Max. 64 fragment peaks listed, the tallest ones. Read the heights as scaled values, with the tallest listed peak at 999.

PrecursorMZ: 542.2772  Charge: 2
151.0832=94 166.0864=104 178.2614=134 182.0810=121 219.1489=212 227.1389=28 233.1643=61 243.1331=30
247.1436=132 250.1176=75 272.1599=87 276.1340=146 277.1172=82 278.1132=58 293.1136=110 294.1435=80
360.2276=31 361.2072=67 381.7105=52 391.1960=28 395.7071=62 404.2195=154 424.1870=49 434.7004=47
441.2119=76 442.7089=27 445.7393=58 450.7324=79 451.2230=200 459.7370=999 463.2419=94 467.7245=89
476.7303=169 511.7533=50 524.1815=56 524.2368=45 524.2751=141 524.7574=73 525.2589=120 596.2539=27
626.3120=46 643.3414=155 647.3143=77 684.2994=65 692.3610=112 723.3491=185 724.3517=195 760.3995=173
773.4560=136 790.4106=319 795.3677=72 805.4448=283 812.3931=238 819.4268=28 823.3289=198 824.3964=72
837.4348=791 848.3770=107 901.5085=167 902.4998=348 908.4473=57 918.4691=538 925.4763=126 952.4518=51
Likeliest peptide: SAIKENFQF
Confidence: 99%
Also possible: nothing close
Modifications: none; Molecular formula: C50H74N12O15; Monoisotopic mass: 1082.5397 Da; Precursor mass error: +0.2 ppm; Matched intensity: 41%; Bond coverage: 6 of 8
Ion assignments: y1 166.0864, b3 272.1599, y2-H2O 276.1340, y2-NH3 277.1172, y2 294.1435, b7 2+ 395.7071, y3-NH3 424.1870, y3 441.2119, b8-H2O 2+ 450.7324, b8-NH3 2+ 451.2230, b8 2+ 459.7370, y7 2+ 463.2419, b6-NH3 626.3120, b6 643.3414, y5 684.2994, b7 790.4106, y6-NH3 795.3677, y6 812.3931, y7-NH3 908.4473, b8 918.4691, y7 925.4763
Probably co-isolated: M(+15.99)PHDLITQL, charge 2, m/z 542.28; its peaks: y3 361.2072, b6 723.3491, b7 824.3964, b8 952.4518

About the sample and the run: Material from Homo sapiens was analysed. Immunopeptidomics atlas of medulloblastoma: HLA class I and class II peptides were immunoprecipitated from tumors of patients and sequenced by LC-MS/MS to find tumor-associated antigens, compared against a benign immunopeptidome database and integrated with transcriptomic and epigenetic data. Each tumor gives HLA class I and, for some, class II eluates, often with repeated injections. Conditions of this sample: material: brain tumor tissue; clinical group: medulloblastoma; extract: HLA class I immunoprecipitation (W6/32). The peptides were analyzed without enzymatic digestion. Setup: Orbitrap Fusion Lumos, CID.